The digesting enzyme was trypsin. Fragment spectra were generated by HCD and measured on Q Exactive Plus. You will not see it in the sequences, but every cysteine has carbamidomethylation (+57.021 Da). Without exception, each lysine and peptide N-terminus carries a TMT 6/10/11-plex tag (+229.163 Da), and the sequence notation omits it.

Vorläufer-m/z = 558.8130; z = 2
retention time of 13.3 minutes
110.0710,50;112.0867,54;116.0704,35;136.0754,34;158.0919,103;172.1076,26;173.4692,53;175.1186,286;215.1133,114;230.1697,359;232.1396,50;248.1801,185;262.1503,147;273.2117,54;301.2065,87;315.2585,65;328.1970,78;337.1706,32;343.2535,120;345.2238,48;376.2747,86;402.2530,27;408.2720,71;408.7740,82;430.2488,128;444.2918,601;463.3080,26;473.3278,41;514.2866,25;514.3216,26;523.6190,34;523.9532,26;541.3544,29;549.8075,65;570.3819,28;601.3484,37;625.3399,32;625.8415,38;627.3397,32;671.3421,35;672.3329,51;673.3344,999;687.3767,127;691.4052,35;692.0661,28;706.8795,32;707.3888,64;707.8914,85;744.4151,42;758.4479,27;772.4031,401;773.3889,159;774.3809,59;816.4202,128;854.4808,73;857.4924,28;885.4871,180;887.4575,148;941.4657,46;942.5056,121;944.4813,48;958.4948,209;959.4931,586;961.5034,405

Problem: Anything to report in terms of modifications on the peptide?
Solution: No modifications to list.

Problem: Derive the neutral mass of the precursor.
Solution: 1115.611 Da = 2 × (m/z − 1.00728).

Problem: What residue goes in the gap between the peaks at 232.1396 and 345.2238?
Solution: The spacing of 113.0842 matches leucine or isoleucine (L/I), whose residue mass is 113.0841.

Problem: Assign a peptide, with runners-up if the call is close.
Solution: AEQDVLGR
ID confidence: high

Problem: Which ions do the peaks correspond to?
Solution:
- 112.09: imm. R-NH3
- 158.09: y1-NH3
- 175.12: y1
- 215.11: y2-NH3
- 230.17: cleaved tag
- 232.14: y2
- 273.21: a1
- 301.21: b1
- 328.20: y3-NH3
- 345.22: y3
- 402.25: a2
- 430.25: b2
- 444.29: y4
- 549.81: parent-H2O++
- 673.33: b4
- 687.38: y6
- 772.40: b5
- 816.42: y7
- 857.49: a6
- 885.49: b6
- 942.51: b7

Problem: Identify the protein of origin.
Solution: Cryptic loci regulator 2 N-terminal domain-containing protein (CTHT_0034380, G0S668, Chaetomium thermophilum), residues 548 to 555.

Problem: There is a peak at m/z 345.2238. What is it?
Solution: m/z 345.2238 is due to y3, that is, the last 3 residues (LGR), charge 1+.

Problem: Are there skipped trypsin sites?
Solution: There are none.